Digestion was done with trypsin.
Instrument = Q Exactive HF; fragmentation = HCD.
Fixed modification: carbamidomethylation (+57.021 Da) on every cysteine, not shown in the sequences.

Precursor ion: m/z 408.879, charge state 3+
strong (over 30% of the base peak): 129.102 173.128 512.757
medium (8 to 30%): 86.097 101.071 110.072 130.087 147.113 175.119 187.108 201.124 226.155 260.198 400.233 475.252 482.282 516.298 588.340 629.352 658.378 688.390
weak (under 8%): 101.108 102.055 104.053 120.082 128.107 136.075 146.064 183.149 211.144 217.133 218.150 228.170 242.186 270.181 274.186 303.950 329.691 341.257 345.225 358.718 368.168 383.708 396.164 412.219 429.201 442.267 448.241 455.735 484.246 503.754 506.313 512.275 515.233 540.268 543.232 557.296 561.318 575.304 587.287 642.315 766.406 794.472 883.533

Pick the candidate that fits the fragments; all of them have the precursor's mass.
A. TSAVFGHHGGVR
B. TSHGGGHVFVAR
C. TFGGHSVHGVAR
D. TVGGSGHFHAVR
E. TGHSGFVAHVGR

D.

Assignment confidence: 0.99
Interpreted peaks: [(110.072, "H immonium"), (120.082, "F immonium"), (173.128, "a_2+"), (175.119, "y_1+"), (201.124, "b_2+"), (274.186, "y_2+"), (345.225, "y_3+"), (383.708, "y_6++"), (412.219, "y_7++"), (455.735, "y_8++"), (482.282, "y_4+"), (484.246, "y_9++"), (503.754, "y_10-H2O++"), (512.757, "y_10++"), (629.352, "y_5+"), (766.406, "y_6+")]